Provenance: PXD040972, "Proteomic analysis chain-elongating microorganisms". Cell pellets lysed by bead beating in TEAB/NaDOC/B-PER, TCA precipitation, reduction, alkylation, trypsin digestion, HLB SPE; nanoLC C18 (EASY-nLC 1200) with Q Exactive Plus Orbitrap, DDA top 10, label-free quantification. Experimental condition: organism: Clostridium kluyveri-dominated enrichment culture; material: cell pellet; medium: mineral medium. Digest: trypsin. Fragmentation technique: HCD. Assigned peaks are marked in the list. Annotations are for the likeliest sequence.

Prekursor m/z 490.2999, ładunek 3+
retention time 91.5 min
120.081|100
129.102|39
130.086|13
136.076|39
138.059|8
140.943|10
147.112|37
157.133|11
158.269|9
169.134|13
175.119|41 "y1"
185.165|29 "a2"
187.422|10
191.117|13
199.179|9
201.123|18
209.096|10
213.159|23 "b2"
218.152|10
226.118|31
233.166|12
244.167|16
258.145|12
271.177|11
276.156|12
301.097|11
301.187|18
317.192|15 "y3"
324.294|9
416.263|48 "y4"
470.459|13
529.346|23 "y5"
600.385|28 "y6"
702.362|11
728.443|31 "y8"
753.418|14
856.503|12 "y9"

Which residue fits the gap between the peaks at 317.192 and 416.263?
That is a gap of 99.071, so it matches valine (V) (residue mass 99.068).

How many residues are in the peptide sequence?
Number of residues: 15.

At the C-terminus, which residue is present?
It is arginine (R).

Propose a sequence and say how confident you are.
1. VLLSSLQGAAIVAAR (confidence 99%)

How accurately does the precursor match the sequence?
Against the calculated m/z of 490.2997, the error is +0.4 ppm.